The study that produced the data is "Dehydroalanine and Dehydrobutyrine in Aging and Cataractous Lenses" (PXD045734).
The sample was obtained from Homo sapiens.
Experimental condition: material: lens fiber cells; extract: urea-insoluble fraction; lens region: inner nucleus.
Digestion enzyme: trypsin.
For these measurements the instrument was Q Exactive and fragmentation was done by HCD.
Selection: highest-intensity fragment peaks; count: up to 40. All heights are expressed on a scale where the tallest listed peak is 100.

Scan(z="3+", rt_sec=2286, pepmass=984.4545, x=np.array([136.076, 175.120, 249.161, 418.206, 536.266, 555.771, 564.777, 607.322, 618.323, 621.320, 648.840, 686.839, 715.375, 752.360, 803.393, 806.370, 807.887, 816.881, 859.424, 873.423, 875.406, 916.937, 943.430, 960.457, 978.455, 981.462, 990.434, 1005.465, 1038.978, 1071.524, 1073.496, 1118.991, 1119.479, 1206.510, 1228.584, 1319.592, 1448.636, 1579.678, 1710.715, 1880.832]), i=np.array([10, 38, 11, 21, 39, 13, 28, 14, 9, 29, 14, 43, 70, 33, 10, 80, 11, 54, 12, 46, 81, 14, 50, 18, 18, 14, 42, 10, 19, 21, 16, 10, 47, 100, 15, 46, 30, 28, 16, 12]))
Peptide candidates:
  LYEREDHKGLMMELSEDC[+57.0215]PSIQDR (99%)
Formula: C122H195N35O44S3; Theoretical neutral mass: 2950.3259 Da; Matched intensity: 91%; Bonds covered: 16 of 23; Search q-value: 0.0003; Protein match: Gamma-crystallin C (CRYGC, P07315); Residues: 92-115; Protein's organism: Homo sapiens; Order taken from the database: L1-D6, S20-I21, Q22-D23
Fragment assignments: imm. Y (136.076), y1+ (175.120), a2+ (249.161), y3+ (418.206), b8++ (536.266), b9-H2O++ (555.771), b9++ (564.777), y5+ (618.323), b10++ (621.320), b11++ (686.839), y6+ (715.375), b12++ (752.360), b6+ (806.370), b13++ (816.881), b14++ (873.423), y7+ (875.406), b15++ (916.937), b7+ (943.430), precursor-H2O+++ (978.455), b16++ (981.462), y8+ (990.434), b17++ (1038.978), b8+ (1071.524), y18++ (1073.496), b18++ (1118.991), y9+ (1119.479), y10+ (1206.510), y11+ (1319.592), y12+ (1448.636), y13+ (1579.678), y14+ (1710.715), y16+ (1880.832)